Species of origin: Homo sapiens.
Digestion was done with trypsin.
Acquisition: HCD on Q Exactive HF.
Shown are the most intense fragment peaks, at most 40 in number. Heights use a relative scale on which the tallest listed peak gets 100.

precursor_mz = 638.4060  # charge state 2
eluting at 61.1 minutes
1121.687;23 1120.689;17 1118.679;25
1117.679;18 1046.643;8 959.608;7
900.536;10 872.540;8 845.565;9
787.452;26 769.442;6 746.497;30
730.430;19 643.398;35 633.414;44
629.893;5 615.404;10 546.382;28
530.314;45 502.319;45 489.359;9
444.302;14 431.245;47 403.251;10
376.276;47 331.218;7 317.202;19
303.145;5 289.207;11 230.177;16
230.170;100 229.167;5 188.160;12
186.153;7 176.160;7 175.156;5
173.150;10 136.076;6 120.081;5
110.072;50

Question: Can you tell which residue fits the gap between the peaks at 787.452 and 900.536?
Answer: Gap: 113.084 | Match: leucine or isoleucine (L/I) | Residue mass: 113.084

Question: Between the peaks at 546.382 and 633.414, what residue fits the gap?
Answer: A difference of 87.032 is observed; it matches serine (S), residue mass 87.032.

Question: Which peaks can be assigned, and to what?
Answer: y1+ at 376.28 | y2+ at 489.36 | y3+ at 546.38 | y4+ at 633.41 | y5+ at 746.50 | y6+ at 845.57 | y7+ at 959.61 | b1+ at 317.20 | b2+ at 431.25 | b3+ at 530.31 | b4+ at 643.40 | b5+ at 730.43 | b6+ at 787.45 | b7+ at 900.54 | y4-H2O+ at 615.40 | b6-H2O+ at 769.44 | a1+ at 289.21 | a2+ at 403.25 | a3+ at 502.32 | a7+ at 872.54 | prec-NH3++ at 629.89 | intact tag at 230.17

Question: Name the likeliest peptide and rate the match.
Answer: (+229.16)-SNVLSGIK(+229.16) - 99%

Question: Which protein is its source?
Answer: Chromodomain-helicase-DNA-binding protein 1-like (CHD1L, Q86WJ1), residues 809 to 816.